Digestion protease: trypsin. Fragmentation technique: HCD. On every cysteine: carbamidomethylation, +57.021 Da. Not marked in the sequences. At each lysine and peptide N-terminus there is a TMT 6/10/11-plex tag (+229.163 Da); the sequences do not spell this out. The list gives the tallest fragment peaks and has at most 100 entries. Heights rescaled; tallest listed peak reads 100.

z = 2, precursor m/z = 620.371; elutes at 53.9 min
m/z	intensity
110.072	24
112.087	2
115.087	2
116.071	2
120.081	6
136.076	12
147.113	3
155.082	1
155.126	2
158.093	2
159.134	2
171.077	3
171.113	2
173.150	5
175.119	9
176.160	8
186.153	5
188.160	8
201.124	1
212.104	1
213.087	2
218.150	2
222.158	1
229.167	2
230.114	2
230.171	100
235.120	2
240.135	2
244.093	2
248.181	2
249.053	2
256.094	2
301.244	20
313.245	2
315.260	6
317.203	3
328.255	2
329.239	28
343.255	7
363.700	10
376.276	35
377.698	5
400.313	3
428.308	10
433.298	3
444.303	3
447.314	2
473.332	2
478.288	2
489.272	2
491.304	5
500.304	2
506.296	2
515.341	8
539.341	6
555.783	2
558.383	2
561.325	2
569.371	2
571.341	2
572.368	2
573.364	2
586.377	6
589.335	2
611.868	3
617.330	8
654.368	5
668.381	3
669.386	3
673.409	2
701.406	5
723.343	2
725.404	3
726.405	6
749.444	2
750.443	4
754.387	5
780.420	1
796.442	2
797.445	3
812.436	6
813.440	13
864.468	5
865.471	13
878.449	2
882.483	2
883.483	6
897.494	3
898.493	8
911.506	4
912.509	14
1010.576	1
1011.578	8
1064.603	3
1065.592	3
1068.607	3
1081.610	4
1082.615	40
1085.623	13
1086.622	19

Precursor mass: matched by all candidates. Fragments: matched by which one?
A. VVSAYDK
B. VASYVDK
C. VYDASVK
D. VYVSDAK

The answer is A. The number of matched b and y ions is 12 for A, 6 for B, 4 for C and 5 for D.

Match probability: 0.99
Assigned peaks: y1 376.28 | y2 491.30 | y3 654.37 | y4 725.40 | y5 812.44 | y6 911.51 | b1 329.24 | b2 428.31 | b3 515.34 | b4 586.38 | b5 749.44 | b6 864.47 | a1 301.24 | a2 400.31 | a4 558.38 | Y immonium 136.08 | intact tag 230.17